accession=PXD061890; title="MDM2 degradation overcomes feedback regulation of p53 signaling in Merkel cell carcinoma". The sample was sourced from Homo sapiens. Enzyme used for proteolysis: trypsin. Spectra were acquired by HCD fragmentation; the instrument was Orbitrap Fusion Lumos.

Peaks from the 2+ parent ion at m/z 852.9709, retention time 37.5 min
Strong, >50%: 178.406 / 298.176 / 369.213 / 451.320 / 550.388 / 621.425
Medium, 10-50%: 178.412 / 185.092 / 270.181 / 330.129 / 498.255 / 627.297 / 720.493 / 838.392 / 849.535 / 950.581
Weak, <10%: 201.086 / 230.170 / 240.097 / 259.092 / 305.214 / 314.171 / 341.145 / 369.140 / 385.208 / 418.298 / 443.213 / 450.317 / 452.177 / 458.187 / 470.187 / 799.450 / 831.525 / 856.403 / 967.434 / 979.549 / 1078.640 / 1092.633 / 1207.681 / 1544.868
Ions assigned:
  185.092 b2+
  201.086 int(AE)
  259.092 int(EE)
  270.181 a3+
  298.176 b3+
  305.214 intact tag
  314.171 int(LAE)
  330.129 int(AEE)
  369.213 b4+
  385.208 int(ALAE)
  443.213 int(LAEE)
  451.320 y1+
  458.187 int(AEEQ)
  498.255 b5+
  550.388 y2+
  621.425 y3+
  627.297 b6+
  720.493 y4+
  831.525 y5-H2O+
  838.392 b8-H2O+
  849.535 y5+
  856.403 b8+
  950.581 y6+
  967.434 b9-H2O+
  1078.640 y7+
  1207.681 y8+
Hits: {"[Acetyl]-AALAEEQTEVAVK[TMTpro]": "99%"}
Formula: C68[13C]7H126N16[15N]2O26; Monoisotopic mass: 1703.9266 Da; Error: +0.4 ppm; Intensity explained: 77%; Backbone bonds with an ion: 11 of 12; Protein match: Transcription initiation factor TFIID subunit 5 (TAF5, Q15542); Measured neutral mass: 1703.927 Da